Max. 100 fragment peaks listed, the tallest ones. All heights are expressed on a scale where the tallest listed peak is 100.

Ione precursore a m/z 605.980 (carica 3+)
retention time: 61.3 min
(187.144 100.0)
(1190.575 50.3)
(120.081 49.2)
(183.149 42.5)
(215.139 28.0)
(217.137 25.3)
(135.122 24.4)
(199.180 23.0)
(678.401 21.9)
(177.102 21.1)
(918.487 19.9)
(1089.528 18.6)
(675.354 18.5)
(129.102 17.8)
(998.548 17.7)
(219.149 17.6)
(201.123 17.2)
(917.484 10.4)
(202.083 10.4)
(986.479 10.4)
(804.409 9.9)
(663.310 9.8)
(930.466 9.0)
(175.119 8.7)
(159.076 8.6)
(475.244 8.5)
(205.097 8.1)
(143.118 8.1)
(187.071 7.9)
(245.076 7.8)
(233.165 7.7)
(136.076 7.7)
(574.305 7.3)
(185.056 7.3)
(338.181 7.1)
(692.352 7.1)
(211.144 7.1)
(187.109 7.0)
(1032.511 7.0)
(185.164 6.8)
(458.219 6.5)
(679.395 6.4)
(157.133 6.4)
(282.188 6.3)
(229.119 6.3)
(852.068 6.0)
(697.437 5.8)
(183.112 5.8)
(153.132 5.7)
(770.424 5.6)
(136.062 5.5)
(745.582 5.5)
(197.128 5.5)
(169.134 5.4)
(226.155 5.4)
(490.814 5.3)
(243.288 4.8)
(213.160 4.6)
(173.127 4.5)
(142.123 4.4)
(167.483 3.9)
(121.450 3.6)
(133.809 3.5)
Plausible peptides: {"TISNPITGDLETVHYR": "very strong"}
PTMs: none; Monoisotopic mass: 1814.9163 Da; Source protein: Prolyl 4-hydroxylase subunit alpha-1 (P4HA1, P13674); Residues: 364-379; Taxon: Homo sapiens; Order taken from the database: T1-I2, S3-I6
Annotation:
175.12 → y1 +R
338.18 → y2 +Y
475.24 → y3 +H
574.31 → y4 +V
675.35 → y5 +T
804.41 → y6 +E
917.48 → y7 +L
1032.51 → y8 +D
1089.53 → y9 +G
1190.58 → y10 +T
215.14 → b2 +TI
458.22 → y3-NH3
692.35 → y12-NH3^2
197.13 → b2-H2O
187.14 → a2
136.08 → immonium Y

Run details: Organism of origin: Homo sapiens. The sample: strain: HCA2-hTert; material: primary fibroblasts; genotype: ATG5 knockout; treatment: heavy SILAC labeling (13C6 Arg, 13C6 Lys); time: 4 days of labeling; medium: SILAC MEM with 15% dialyzed FBS; setting: confluent quiescent culture. Which fragmentation method? HCD.